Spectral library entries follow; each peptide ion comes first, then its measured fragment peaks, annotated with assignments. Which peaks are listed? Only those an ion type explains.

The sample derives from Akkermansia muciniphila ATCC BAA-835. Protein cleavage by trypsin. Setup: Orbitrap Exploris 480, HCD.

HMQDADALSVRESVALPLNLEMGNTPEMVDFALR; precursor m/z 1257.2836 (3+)
- 110.071,34 imm H
- 175.118,15 y1
- 269.106,68 b2
- 506.309,44 y4
- 512.190,25 b4
- 621.337,17 y5
- 698.247,31 b6
- 770.365,14 b14^2
- 805.883,51 b15^2
- 851.445,14 y7
- 862.427,100 b16^2
- 882.372,16 b8
- 967.489,19 b18^2
- 1024.010,23 y18^2
- 1024.509,56 b19^2
- 1077.540,92 y9
- 1081.059,40 b20^2
- 1145.575,50 b21^2
- 1178.584,22 y10
- 1211.105,23 b22^2
- 1239.618,26 b23^2
- 1251.286,21 p-H2O^3
- 1251.612,60 p-NH3^3
- 1347.156,21 b25^2
- 1349.647,47 y12
- 1480.686,32 y13
- 1536.805,17 y28^2
- 1609.738,20 y14
- 1610.744,22 b15
- 1723.840,32 b16
- 1751.361,18 y32^2
Confidence in the match: 0.99

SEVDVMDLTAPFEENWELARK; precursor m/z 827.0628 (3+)
- 120.081,12 imm F
- 129.102,22 y1-H2O
- 189.087,43 a2
- 215.103,16 internal-VD
- 217.082,100 b2
- 314.170,10 internal-VDV
- 316.150,15 b3
- 346.143,9 internal-DVM
- 413.167,13 b4-H2O
- 431.177,40 b4
- 461.172,11 internal-DVMD
- 487.330,9 y4
- 502.249,12 a5
- 530.245,14 b5
- 616.381,9 y5
- 709.856,65 y11^2
- 745.376,30 y12^2
- 795.901,20 y13^2
- 852.442,15 y14^2
- 909.961,18 y15^2
- 910.458,24 y15^2 iso1
- 916.495,12 y7
- 975.474,28 y16^2
- 1025.010,10 y17^2
- 1045.537,14 y8
- 1082.538,14 y18^2
- 1174.596,11 y9
- 1321.639,9 y10
- 1418.710,89 y11
- 1489.728,16 y12
- 1590.773,10 y13
Confidence in the match: 0.99

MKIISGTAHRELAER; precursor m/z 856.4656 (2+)
- 110.071,4 imm H
- 175.119,34 y1
- 260.144,10 b2
- 304.164,4 y2
- 373.228,11 b3
- 375.200,4 y3
- 488.283,7 y4
- 661.845,5 y12-NH3^2
- 669.365,4 b12^2
- 718.385,4 y13-NH3^2
- 726.904,7 y13^2
- 756.413,4 y6-NH3
- 847.470,39 p-H2O^2
- 847.959,100 p-NH3^2
- 1122.579,7 y10-NH3
- 1209.585,14 y11-NH3
- 1224.668,6 b11
- 1226.601,4 y11
- 1322.666,5 y12-NH3
- 1537.814,23 b14
Confidence in the match: 0.99

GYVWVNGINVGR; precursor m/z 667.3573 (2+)
- 136.075,9 imm Y
- 159.092,24 imm W
- 175.118,4 y1
- 193.097,24 a2
- 221.092,37 b2
- 232.140,8 y2
- 258.160,17 internal-VW-CO
- 286.155,15 internal-VW
- 320.160,23 b3
- 445.252,13 y4
- 478.245,5 a4
- 499.265,8 y9-NH3^2
- 506.240,13 b4
- 558.338,5 y5
- 605.306,3 b5
- 615.357,27 y6
- 712.375,8 y7-NH3
- 729.400,100 y7
- 811.446,5 y8-NH3
- 828.468,74 y8
- 997.520,5 y9-NH3
- 1014.548,67 y9
- 1113.611,8 y10
Confidence in the match: 0.99